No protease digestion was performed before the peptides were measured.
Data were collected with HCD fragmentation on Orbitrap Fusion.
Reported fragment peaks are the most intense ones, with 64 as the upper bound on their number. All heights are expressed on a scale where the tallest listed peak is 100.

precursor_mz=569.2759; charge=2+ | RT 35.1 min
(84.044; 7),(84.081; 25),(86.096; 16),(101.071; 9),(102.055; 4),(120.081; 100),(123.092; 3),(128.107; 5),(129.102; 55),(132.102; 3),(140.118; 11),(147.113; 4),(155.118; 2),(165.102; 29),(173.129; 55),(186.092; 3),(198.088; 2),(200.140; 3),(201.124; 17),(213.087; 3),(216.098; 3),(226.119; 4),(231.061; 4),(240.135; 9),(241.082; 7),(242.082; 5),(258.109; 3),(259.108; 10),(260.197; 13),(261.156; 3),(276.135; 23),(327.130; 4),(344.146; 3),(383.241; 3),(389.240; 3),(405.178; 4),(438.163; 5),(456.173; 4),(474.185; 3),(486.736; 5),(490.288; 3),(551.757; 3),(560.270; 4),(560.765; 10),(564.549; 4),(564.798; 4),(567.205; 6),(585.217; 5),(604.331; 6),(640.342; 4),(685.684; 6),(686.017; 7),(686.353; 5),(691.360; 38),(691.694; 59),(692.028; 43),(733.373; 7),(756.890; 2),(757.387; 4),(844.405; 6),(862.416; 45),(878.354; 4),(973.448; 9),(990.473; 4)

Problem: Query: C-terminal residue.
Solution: L/I, leucine or isoleucine.

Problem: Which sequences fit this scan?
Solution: FQEENTEKL
Est. probability: 0.99
Not ruled out: none

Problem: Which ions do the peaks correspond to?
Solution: 84.04 = imm E-18; 84.08 = imm K-17; 86.10 = imm L/I; 101.07 = imm Q; 102.06 = imm E; 120.08 = imm F; 132.10 = y(1); 259.11 = b(2)-17; 260.20 = y(2); 276.14 = b(2); 389.24 = y(3); 405.18 = b(3); 474.19 = int(EENT); 486.74 = y(8)-18^2; 490.29 = y(4); 560.27 = prec-18^2; 560.77 = prec-17^2; 604.33 = y(5); 733.37 = y(6); 844.41 = y(7)-18; 862.42 = y(7); 878.35 = b(7); 973.45 = y(8)-17; 990.47 = y(8)

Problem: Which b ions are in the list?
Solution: b2, b3 and b7.

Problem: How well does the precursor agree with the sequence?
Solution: Using the theoretical m/z of 569.2748, one obtains an error of +2.0 ppm.

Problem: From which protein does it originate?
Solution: 26S proteasome non-ATPase regulatory subunit 12 (PSMD12, O00232), residues 214 to 222.

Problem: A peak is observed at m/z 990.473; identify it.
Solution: m/z 990.473 represents y(8), namely the last 8 residues (QEENTEKL), charge 1+.